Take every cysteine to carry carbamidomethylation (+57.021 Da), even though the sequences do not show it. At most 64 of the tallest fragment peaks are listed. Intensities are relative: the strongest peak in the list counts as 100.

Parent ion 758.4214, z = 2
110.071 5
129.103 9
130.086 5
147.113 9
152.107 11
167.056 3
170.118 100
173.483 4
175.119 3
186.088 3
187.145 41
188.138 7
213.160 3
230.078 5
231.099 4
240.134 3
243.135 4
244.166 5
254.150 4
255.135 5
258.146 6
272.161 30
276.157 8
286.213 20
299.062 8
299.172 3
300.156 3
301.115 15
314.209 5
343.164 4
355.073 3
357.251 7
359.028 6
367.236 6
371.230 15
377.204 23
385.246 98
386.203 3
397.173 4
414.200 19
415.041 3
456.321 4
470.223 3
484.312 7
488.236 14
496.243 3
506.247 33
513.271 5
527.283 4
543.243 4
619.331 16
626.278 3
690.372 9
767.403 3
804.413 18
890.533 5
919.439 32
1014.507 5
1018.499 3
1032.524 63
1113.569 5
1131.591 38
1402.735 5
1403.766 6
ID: IGK(hib)VLDNAIETEK [strong, 90%]
PTMs: hydroxyisobutyrylation on K3
Elemental formula: C66H114N16O24
Calculated mass: 1514.8192 Da
Precursor error: +6.0 ppm
Bond coverage: 11 of 12
Protein match: Spectrin beta chain, non-erythrocytic 1 (Sptbn1, Q62261)
Protein's organism: Mus musculus
Observed mass: 1514.828 Da
Order taken from the database: G2-K3
Annotated peaks: 147.113 y1 | 276.157 y2 | 377.204 y3 | 506.247 y4 | 619.331 y5 | 690.372 y6 | 804.413 y7 | 919.439 y8 | 1032.524 y9 | 1131.591 y10 | 1402.735 y12 | 385.246 b3 | 484.312 b4 | 129.103 y1-H2O | 130.086 y1-NH3 | 258.146 y2-H2O | 488.236 y4-H2O | 1014.507 y9-H2O | 367.236 b3-H2O | 357.251 a3 | 456.321 a4 | 186.088 int. NA | 213.160 int. VL | 230.078 int. DN | 231.099 int. ET | 243.135 int. IE | 244.166 int. GK(hib)-CO | 272.161 int. GK(hib) | 286.213 int. K(hib)V-CO | 299.172 int. NAI | 301.115 int. DNA | 314.209 int. K(hib)V | 343.164 int. LDN | 371.230 int. GK(hib)V | 414.200 int. LDNA

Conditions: Sampled organism(s): Mus musculus. Peptides were produced with trypsin as the protease. Acquired on Q Exactive Plus with HCD.